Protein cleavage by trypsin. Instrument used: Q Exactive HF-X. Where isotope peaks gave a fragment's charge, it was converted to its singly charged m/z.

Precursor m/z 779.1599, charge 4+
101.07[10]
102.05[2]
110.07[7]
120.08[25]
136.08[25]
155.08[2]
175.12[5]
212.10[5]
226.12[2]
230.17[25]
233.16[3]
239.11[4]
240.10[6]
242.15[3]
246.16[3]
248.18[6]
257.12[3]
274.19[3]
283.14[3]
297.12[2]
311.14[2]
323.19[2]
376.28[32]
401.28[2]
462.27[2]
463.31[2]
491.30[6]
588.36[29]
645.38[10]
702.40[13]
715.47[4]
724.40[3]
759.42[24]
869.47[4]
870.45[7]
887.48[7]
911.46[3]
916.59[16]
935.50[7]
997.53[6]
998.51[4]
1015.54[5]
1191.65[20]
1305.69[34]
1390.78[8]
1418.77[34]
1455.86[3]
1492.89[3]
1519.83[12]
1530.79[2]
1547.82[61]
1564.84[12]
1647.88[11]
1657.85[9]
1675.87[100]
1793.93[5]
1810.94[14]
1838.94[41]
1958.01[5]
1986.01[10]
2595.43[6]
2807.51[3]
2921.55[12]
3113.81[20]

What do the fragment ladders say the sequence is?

Precursor record: m/z 779.1599 | charge 4+ | neutral mass 3112.610 Da.

Start at 19.018 (water plus a proton) and follow the y series from the C-terminus:
y1 376.28: +357.26 = K(+229.16)
y2 491.30: +115.02 = D
y3 588.36: +97.06 = P
y4 645.38: +57.02 = G
y5 702.40: +57.02 = G
y6 759.42: +57.02 = G
y7 887.48: +128.06 = Q
y8 1015.54: +128.06 = Q
Delta (MH+ - last y): 2098.08 = unidentified residues

We read the b series from the N-terminus, starting from a proton (1.007):
b? 916.59: +915.58 = unidentified residues
b? 1191.65: +275.06 = a mass that would fit C(+57.02) + D
b? 1305.69: +114.04 = N
b? 1418.77: +113.08 = L/I
b? 1547.82: +129.05 = E
b? 1675.87: +128.05 = Q
b? 1838.94: +163.07 = Y
b? 1986.01: +147.07 = F

From b 1986.01, y 1015.54 and the neutral mass: 113.08 = L/I

The steps fix [915.58 Da][275.06 Da]NLEQYFLQQGGGPDK[+229.1629], where a mass stands for residues that they leave open. Leu and Ile weigh the same, so both are written L.

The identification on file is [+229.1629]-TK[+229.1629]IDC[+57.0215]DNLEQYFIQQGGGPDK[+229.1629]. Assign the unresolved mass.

- [+229.1629]-TK[+229.1629]ID: calculated 915.580, observed 915.58
- C[+57.0215]D: calculated 275.058, observed 275.06
Its calculated mass is 3112.611 Da, and the precursor gives 3112.610.

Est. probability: 0.99
Matched peaks:
mz,ion
376.28,y1
491.30,y2
246.16,y2++
588.36,y3
645.38,y4
323.19,y4++
702.40,y5
759.42,y6
887.48,y7
1015.54,y8
401.28,b3++
916.59,b4
1191.65,b6
1305.69,b7
1418.77,b8
1547.82,b9
1675.87,b10
1838.94,b11
1986.01,b12
869.47,y7-H2O
870.45,y7-NH3
997.53,y8-H2O
998.51,y8-NH3
1530.79,b9-NH3
1657.85,b10-H2O
911.46,b11-NH3++
1390.78,a8
1519.83,a9
1647.88,a10
1810.94,a11
1958.01,a12
155.08,int GP
212.10,int GGP
242.15,int IQ
257.12,int QQ
283.14,int YF-CO
311.14,int YF
101.07,immonium Q
102.05,immonium E
120.08,immonium F
136.08,immonium Y
230.17,intact tag